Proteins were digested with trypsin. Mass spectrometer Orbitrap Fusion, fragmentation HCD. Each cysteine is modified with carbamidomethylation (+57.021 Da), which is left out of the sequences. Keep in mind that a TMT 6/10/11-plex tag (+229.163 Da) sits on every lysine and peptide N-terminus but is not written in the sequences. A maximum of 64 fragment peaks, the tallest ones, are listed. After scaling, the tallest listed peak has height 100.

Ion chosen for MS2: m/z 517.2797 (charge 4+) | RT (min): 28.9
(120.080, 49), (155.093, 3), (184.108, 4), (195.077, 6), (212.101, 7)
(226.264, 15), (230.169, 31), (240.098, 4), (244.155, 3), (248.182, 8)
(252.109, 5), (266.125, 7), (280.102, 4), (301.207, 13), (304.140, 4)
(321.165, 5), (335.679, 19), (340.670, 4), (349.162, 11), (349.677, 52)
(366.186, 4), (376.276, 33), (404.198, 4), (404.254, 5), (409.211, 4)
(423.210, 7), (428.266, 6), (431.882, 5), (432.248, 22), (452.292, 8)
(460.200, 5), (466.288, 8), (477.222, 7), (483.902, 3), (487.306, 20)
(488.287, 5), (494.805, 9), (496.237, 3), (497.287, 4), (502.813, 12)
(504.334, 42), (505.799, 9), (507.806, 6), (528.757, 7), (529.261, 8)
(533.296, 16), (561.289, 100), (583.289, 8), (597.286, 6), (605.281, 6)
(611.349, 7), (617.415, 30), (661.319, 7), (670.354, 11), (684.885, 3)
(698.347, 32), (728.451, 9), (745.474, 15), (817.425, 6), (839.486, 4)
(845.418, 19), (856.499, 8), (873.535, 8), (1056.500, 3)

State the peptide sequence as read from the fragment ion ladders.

Precursor at m/z 517.2797 and 4+, hence neutral mass 2065.090 Da.

We read the y series from the C-terminus, starting from water plus a proton (19.018):
y1 376.276: +357.258 = K(+229.16)
y2 504.334: +128.058 = Q
y3 617.415: +113.081 = L/I
y4 745.474: +128.059 = Q
y5 873.535: +128.061 = Q
Subtracting the last y ion from MH+: 1192.56 = residues left unassigned

b series, read from the N-terminus, beginning at a proton (1.007):
b1 301.207: +300.200 = A with the terminal +229.16
b2 432.248: +131.041 = M
b3 561.289: +129.041 = E
b4 698.347: +137.058 = H
b5 845.418: +147.071 = F
b7 1056.500: +211.082 = a gap consistent with N + P

Given the precursor mass, the b ion at 1056.500 and the y ion at 873.535 break bonds that are 137.07 apart: H

These steps get as far as AMEHF(211.082 Da)HQQLQK, leaving the gaps open. Mass does not tell L from I, so L stands for either.

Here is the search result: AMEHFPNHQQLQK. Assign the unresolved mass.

PN accounts for the 211.082 gap (calc. 211.096).
Whole peptide: calculated 2065.093 Da, measured 2065.090.

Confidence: 99%
Fragment annotation:
  120.08 immonium F
  184.11 PN-CO internal
  212.10 PN internal
  230.17 whole tag
  244.16 y2-NH3++
  252.11 NH internal
  266.13 HQ internal
  301.21 b1
  340.67 b4-H2O++
  349.16 PNH internal
  349.68 b4++
  376.28 y1
  404.25 a2
  423.21 b5++
  432.25 b2
  477.22 PNHQ internal
  483.90 b10+++
  487.31 y2-NH3
  497.29 y6-NH3++
  504.33 y2
  505.80 y6++
  528.76 b7++
  529.26 b7++ isotope
  533.30 a3
  561.29 b3
  597.29 b8++
  605.28 PNHQQ internal
  611.35 y8++
  617.42 y3
  661.32 b9++
  670.35 a4
  684.89 y9++
  698.35 b4
  728.45 y4-NH3
  745.47 y4
  817.43 a5
  845.42 b5
  856.50 y5-NH3
  873.54 y5
  1056.50 b7